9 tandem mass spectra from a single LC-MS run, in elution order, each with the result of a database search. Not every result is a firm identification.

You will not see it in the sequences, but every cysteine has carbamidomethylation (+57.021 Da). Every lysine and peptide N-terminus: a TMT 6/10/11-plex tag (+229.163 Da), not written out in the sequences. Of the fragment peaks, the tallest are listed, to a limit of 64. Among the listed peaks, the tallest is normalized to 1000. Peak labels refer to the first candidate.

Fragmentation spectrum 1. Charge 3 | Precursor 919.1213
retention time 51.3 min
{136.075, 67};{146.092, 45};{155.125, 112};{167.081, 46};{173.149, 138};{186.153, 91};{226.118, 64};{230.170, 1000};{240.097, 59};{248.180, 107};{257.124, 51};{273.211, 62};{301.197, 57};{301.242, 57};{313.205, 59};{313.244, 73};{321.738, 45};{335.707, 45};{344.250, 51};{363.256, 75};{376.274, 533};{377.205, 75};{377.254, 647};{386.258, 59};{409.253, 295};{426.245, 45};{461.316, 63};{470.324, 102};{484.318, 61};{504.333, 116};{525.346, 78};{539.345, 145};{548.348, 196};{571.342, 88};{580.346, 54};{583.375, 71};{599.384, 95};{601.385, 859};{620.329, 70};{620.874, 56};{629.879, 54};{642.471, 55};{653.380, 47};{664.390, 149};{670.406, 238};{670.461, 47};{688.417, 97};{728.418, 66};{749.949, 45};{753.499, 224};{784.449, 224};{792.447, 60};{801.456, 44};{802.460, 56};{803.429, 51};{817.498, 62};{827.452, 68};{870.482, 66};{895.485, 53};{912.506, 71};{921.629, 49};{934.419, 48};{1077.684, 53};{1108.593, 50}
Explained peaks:
376.274  y1+
504.333  y2+
601.385  y3+
301.197  y3++
377.205  b1+
620.329  b6++
583.375  y3-H2O+
670.406  y4-H3PO4+
335.707  y4-H3PO4++
784.449  y5-H3PO4+
912.506  y6-H3PO4+
670.461  b2-CH4SO+
817.498  b3-H3PO4+
409.253  b3-H3PO4++
571.342  b6-H3PO4++
136.075  imm. Y
230.170  whole tag
Best hit: M(ox)KT(ph)PVQYSQQQNS(ph)PQK 90%
Error: -0.0 ppm
Backbone bonds with an ion: 5 of 15
Source protein: Proliferation marker protein Ki-67 (MKI67, P46013)
Taxon: Homo sapiens

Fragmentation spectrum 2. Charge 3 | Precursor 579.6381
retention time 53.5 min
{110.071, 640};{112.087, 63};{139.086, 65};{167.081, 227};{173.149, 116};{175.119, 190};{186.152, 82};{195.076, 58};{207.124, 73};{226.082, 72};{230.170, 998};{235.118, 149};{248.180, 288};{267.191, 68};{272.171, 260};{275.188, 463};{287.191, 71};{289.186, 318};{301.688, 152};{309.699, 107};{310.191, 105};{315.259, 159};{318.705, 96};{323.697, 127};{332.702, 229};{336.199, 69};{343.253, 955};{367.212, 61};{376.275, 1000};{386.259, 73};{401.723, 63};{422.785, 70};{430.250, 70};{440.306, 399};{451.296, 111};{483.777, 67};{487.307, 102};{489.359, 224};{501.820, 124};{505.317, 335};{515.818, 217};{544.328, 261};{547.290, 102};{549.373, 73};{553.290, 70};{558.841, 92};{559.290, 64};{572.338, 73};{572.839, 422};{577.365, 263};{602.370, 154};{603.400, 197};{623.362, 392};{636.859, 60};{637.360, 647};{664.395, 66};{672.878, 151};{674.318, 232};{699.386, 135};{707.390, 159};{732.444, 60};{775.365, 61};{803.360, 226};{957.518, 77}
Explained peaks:
376.275  y1+
489.359  y2+
603.400  y3+
732.444  y4+
343.253  b1+
440.306  b2+
577.365  b3+
289.186  b3++
664.395  b4+
332.702  b4++
323.697  b4-H2O++
367.212  b5-H3PO4++
315.259  a1+
549.373  a3+
110.071  imm. H
230.170  whole tag
Best hit: LPHSS(ph)SSENIK 80%; else LPHSSSS(ph)ENIK 5%; else LPHSSS(ph)SENIK 5%; else LPHS(ph)SSSENIK 5%
Source protein: Protein phosphatase Slingshot homolog 2 (SSH2, Q76I76)
Taxon: Homo sapiens

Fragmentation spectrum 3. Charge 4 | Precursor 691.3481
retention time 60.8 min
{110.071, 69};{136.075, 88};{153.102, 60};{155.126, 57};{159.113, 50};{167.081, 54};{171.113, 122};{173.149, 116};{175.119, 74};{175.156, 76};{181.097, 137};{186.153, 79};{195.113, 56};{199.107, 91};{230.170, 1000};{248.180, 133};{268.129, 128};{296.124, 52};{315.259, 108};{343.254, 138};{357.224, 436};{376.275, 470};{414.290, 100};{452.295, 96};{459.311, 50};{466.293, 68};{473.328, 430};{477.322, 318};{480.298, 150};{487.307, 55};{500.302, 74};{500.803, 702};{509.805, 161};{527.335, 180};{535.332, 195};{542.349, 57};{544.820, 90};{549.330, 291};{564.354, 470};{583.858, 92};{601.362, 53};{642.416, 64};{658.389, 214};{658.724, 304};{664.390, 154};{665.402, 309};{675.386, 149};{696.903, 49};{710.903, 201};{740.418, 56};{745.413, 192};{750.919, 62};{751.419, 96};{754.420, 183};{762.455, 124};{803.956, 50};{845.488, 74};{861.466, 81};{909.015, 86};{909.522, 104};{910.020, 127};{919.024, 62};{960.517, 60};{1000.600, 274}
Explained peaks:
376.275  y1+
477.322  y2+
564.354  y3+
665.402  y4+
762.455  y5+
343.254  b1+
414.290  b2+
466.293  b4++
459.311  y2-H2O+
845.488  y6-H3PO4+
960.517  y7-H3PO4+
1000.600  b5-H3PO4+
500.803  b5-H3PO4++
549.330  b6-H3PO4++
710.903  b9-H3PO4++
754.420  b10-H3PO4++
803.956  b11-H3PO4++
861.466  b12-H3PO4++
315.259  a1+
230.170  whole tag
Best hit: IACKS(ph)PPPESVDT(ph)PTSTK 99%
Error: +0.5 ppm
Backbone bonds with an ion: 8 of 17
Source protein: Proliferation marker protein Ki-67 (MKI67, P46013)
Taxon: Homo sapiens

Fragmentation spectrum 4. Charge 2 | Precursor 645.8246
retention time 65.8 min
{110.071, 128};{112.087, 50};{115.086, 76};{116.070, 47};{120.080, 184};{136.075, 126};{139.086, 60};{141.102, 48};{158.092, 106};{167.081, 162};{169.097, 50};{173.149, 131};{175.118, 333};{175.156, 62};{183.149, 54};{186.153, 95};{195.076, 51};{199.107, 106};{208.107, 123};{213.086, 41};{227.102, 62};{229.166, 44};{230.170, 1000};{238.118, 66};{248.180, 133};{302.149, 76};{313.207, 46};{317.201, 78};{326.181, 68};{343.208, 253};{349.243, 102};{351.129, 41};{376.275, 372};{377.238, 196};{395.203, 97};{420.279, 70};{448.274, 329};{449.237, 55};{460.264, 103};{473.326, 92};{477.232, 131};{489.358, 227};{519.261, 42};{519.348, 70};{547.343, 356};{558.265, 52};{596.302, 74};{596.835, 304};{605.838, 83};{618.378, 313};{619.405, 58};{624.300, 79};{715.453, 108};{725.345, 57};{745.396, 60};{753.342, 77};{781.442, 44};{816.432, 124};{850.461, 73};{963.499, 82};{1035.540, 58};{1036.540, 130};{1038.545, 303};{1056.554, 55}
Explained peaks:
175.118  y1+
343.208  y3+
377.238  b1+
448.274  b2+
547.343  b3+
618.378  b4+
781.442  b5+
158.092  y1-NH3+
326.181  y3-NH3+
745.396  y7-H3PO4+
816.432  y8-H3PO4+
850.461  b6-H3PO4+
349.243  a1+
420.279  a2+
519.348  a3+
596.835  precursor-H3PO4++
112.087  imm. R-NH3
120.080  imm. F
136.075  imm. Y
230.170  whole tag
Best hit: FAVAYS(ph)PAR 99%
Error: -2.0 ppm
Backbone bonds with an ion: 7 of 8
Source protein: Phospholipase D2 (PLD2, O14939)
Taxon: Homo sapiens

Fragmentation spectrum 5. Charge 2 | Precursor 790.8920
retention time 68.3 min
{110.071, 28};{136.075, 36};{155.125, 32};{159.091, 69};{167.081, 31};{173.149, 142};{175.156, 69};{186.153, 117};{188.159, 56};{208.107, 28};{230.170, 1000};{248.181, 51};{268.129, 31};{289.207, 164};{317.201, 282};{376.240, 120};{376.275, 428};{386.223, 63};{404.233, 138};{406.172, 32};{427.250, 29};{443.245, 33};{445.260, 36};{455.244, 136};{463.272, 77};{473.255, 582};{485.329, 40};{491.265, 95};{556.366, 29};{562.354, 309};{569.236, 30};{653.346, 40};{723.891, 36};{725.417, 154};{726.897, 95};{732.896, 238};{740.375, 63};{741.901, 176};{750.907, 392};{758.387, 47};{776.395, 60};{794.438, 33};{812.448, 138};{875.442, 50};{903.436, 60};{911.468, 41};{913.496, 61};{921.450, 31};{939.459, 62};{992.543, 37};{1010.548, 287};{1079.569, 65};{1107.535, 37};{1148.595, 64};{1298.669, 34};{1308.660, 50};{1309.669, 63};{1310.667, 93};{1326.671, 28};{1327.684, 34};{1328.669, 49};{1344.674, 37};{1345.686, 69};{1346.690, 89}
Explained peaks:
376.275  y1+
562.354  y2+
725.417  y3+
812.448  y4+
913.496  y5+
1010.548  y6+
317.201  b1+
404.233  b2+
794.438  y4-H2O+
992.543  y6-H2O+
1079.569  y7-H3PO4+
386.223  b2-H2O+
473.255  b3-H3PO4+
758.387  b6-H3PO4+
921.450  b7-H3PO4+
1107.535  b8-H3PO4+
289.207  a1+
376.240  a2+
741.901  precursor-H3PO4++
136.075  imm. Y
159.091  imm. W
230.170  whole tag
Best hit: SSS(ph)PTSYWK 99%
Error: +0.3 ppm
Backbone bonds with an ion: 8 of 8
Source protein: Unconventional myosin-XVIIIa (MYO18A, Q92614)
Taxon: Homo sapiens

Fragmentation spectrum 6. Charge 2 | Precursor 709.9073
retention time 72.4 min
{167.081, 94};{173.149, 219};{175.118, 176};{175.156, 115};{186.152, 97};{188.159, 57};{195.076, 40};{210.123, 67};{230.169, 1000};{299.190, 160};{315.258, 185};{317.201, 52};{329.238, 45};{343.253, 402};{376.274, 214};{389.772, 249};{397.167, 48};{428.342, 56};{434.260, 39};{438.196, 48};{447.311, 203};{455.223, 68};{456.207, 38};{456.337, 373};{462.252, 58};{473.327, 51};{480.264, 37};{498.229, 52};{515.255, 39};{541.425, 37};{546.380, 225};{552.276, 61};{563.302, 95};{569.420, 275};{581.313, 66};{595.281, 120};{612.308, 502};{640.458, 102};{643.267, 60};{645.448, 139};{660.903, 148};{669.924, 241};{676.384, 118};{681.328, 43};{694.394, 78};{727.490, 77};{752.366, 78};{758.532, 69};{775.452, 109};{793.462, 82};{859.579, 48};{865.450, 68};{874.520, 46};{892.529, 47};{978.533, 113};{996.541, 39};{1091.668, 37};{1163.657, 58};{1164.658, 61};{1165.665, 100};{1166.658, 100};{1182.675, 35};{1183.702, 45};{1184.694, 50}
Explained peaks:
376.274  y1+
447.311  y2+
546.380  y3+
645.448  y4+
758.532  y5+
859.579  y6+
397.167  b1+
462.252  b2-H3PO4+
563.302  b3-H3PO4+
643.267  b3-H2O+
676.384  b4-H3PO4+
775.452  b5-H3PO4+
874.520  b6-H3PO4+
230.169  whole tag
Best hit: S(ph)YTLVVAK 98%
Error: +0.9 ppm
Backbone bonds with an ion: 7 of 7
Source protein: Band 4.1-like protein 2 (EPB41L2, O43491)
Taxon: Homo sapiens

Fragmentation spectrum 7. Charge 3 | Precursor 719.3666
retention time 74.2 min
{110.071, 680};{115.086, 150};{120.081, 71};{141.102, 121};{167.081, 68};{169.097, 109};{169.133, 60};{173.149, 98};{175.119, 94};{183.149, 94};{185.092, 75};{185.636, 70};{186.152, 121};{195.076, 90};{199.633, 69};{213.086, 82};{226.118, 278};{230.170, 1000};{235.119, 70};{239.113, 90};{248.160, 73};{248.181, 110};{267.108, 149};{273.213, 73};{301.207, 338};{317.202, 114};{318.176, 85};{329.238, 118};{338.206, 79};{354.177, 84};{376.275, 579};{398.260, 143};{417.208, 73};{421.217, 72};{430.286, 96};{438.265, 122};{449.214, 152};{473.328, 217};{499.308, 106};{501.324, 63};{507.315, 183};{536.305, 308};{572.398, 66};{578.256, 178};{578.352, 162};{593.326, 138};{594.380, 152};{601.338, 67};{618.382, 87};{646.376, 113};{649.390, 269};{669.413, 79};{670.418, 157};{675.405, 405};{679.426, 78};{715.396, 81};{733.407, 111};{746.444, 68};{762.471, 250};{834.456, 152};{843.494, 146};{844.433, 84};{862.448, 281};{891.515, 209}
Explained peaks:
376.275  y1+
507.315  y2+
578.352  y3+
675.405  y4+
338.206  y4++
746.444  y5+
843.494  y6+
317.202  b1+
430.286  b2+
499.308  b3-H3PO4+
646.376  b4-H3PO4+
733.407  b5-H3PO4+
862.448  b6-H3PO4+
354.177  int PQQ
120.081  imm. F
230.170  whole tag
Best hit: SLS(ph)FSEPQQPAPAMK 65%; else SLSFS(ph)EPQQPAPAMK 30%
Source protein: Zinc finger protein 395 (ZNF395, Q9H8N7)
Taxon: Homo sapiens

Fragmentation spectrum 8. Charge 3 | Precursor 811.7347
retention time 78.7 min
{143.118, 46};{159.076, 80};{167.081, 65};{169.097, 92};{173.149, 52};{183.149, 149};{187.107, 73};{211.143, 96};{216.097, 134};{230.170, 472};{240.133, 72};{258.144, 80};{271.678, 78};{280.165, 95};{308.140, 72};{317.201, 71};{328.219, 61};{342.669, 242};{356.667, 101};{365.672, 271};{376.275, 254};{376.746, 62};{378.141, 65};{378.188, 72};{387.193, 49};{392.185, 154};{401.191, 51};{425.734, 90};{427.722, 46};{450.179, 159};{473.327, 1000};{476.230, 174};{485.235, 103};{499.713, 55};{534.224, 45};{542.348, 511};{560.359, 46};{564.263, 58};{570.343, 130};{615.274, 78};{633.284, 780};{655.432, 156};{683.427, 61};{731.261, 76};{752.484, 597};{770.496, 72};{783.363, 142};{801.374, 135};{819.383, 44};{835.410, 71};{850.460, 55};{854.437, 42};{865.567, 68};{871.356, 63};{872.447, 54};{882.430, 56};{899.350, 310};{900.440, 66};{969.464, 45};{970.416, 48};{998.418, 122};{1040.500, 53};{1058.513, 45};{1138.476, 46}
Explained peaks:
376.275  y1+
473.327  y2+
850.460  y5+
425.734  y5++
317.201  b1+
564.263  b3+
731.261  b4+
899.350  b6+
998.418  b7+
542.348  y3-H3PO4+
271.678  y3-H3PO4++
655.432  y4-H3PO4+
328.219  y4-H3PO4++
752.484  y5-H3PO4+
376.746  y5-H3PO4++
865.567  y6-H3PO4+
633.284  b4-H3PO4+
801.374  b6-H3PO4+
900.440  b7-H3PO4+
1058.513  b9-H3PO4+
1138.476  b9-H2O+
871.356  a6+
159.076  int SA
169.097  int PA
183.149  int LP-CO
187.107  int VS
211.143  int LP
216.097  int SQ
240.133  int AVS-H2O
258.144  int AVS
378.141  int PLS(ph)
230.170  whole tag
Best hit: SCSS(ph)PAVSAVSQLPLS(ph)PK 98%
Error: -0.3 ppm
Backbone bonds with an ion: 8 of 17
Source protein: Little elongation complex subunit 1 (ICE1, Q9Y2F5)
Taxon: Homo sapiens

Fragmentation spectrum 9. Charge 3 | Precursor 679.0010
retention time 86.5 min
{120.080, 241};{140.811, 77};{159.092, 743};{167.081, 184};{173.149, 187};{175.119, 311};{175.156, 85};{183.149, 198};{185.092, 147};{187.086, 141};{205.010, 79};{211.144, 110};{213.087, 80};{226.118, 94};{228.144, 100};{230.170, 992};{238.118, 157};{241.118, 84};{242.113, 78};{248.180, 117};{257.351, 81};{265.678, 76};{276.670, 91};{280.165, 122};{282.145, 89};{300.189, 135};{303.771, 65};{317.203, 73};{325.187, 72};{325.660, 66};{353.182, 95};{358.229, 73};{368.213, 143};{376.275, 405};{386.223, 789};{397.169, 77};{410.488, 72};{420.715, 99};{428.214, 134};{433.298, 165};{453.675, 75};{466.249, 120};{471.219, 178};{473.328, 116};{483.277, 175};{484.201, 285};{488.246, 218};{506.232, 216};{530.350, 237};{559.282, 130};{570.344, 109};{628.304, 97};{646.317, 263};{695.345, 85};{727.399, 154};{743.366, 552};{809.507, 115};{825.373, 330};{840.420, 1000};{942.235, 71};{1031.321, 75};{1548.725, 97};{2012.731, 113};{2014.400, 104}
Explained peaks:
175.119  y1+
488.246  y4+
559.282  y5+
646.317  y6+
743.366  y7+
840.420  y8+
420.715  y8++
317.203  b1+
484.201  b2+
825.373  b5+
471.219  y4-NH3+
628.304  y6-H2O+
386.223  b2-H3PO4+
483.277  b3-H3PO4+
727.399  b5-H3PO4+
167.081  int PS-H2O
183.149  int LP-CO
185.092  int PS
211.144  int LP
282.145  int PPS
353.182  int PPSA
120.080  imm. F
159.092  imm. W
230.170  whole tag
Best hit: SS(ph)PPFWALPPSAPSER 95%
Error: -0.2 ppm
Backbone bonds with an ion: 9 of 15
Source protein: Uncharacterized protein KIAA1671 (KIAA1671, Q9BY89)
Taxon: Homo sapiens

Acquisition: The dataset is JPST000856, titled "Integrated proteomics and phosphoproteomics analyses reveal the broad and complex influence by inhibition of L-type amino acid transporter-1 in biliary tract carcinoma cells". The sample was obtained from Homo sapiens. Digestion enzyme: trypsin. Measured on Q Exactive.